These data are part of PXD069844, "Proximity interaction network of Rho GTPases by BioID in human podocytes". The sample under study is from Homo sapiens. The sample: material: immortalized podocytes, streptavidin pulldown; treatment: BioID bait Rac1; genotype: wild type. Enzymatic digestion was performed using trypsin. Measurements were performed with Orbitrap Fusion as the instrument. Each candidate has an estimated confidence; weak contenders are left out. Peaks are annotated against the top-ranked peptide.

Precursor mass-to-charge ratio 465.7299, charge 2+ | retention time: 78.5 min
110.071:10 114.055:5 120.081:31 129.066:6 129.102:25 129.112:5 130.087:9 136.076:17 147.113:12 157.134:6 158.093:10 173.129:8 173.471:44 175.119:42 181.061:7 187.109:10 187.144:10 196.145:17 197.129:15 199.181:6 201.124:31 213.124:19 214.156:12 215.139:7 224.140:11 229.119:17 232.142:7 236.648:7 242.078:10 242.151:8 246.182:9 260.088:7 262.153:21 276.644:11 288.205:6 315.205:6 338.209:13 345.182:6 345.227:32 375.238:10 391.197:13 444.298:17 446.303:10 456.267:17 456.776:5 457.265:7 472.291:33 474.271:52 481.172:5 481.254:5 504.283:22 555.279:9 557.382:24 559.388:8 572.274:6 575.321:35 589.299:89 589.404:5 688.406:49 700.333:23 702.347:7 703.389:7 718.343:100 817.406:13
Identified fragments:
| m/z | ion |
|---|---|
| 175.119 | y_1 |
| 288.205 | y_2 |
| 345.227 | y_3 |
| 474.271 | y_4 |
| 589.299 | y_5 |
| 718.343 | y_6 |
| 817.406 | y_7 |
| 114.055 | b_1 |
| 213.124 | b_2 |
| 158.093 | y_1-NH3 |
| 456.267 | y_4-H2O |
| 572.274 | y_5-NH3 |
| 700.333 | y_6-H2O |
Peptide call: [Acetyl]-AVEDEGLR (prob. 99%)
Chemical formula: C38H63N11O16; Precursor mass error: -0.2 ppm; Share of listed intensity explained: 37%; Backbone bonds with an ion: 7 of 7; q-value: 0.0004; Protein match: Ras GTPase-activating protein 3 (RASA3, Q14644); Location: 2-9